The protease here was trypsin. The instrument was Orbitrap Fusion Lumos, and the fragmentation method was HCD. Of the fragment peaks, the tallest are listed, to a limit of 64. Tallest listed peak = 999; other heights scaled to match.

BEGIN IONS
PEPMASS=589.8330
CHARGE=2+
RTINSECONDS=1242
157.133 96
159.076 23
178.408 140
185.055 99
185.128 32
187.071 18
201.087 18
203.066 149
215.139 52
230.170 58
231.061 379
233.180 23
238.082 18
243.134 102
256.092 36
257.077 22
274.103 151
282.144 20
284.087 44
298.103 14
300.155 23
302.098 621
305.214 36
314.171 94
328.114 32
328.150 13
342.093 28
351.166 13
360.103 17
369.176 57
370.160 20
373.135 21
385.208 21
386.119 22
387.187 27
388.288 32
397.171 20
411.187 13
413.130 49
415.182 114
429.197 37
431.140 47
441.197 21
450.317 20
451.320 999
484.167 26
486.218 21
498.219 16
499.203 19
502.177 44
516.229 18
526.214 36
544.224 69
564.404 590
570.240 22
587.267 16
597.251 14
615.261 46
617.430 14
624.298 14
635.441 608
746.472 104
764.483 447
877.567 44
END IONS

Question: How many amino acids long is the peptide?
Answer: Residues: 8.

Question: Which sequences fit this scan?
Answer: DDALEAIK[TMTpro]
P(correct): 99%

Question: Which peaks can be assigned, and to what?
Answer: 451.320 = y(1)+; 564.404 = y(2)+; 635.441 = y(3)+; 764.483 = y(4)+; 877.567 = y(5)+; 231.061 = b(2)+; 302.098 = b(3)+; 415.182 = b(4)+; 544.224 = b(5)+; 615.261 = b(6)+; 617.430 = y(3)-H2O+; 746.472 = y(4)-H2O+; 284.087 = b(3)-H2O+; 397.171 = b(4)-H2O+; 526.214 = b(5)-H2O+; 597.251 = b(6)-H2O+; 203.066 = a(2)+; 274.103 = a(3)+; 387.187 = a(4)+; 516.229 = a(5)+; 587.267 = a(6)+; 157.133 = int. AL-CO; 159.076 = int. DA-CO; 185.128 = int. AL; 187.071 = int. DA; 201.087 = int. EA; 215.139 = int. LE-CO; 243.134 = int. LE; 300.155 = int. DAL; 314.171 = int. ALE; 385.208 = int. ALEA; 429.197 = int. DALE; 305.214 = whole tag